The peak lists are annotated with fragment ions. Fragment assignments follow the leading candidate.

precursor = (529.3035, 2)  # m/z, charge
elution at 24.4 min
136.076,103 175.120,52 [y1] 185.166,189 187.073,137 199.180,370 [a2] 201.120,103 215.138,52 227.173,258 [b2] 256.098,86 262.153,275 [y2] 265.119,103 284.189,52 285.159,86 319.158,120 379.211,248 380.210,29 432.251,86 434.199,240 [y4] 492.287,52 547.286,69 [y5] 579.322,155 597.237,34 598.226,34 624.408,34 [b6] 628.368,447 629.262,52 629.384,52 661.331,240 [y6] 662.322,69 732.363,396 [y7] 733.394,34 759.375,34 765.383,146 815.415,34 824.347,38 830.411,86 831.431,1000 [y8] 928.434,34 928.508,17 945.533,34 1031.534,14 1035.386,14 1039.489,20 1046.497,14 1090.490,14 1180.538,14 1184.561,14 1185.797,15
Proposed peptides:
- LIVANIGDSR (very strong, 99%)
Modifications: none | Calculated monoisotopic mass: 1056.5928 Da | Precursor mass error: -0.3 ppm | Explained intensity: 51% | Cleavages seen: 7 of 9 | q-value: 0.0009 | Measured neutral mass: 1056.592 Da | Stretches of unproven order: G7-D8

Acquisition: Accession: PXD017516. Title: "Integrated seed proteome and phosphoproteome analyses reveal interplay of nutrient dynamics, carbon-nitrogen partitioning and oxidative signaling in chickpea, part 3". Source organism: Cicer arietinum. The proteins had been digested by trypsin. Instrument for these spectra: TripleTOF 6600.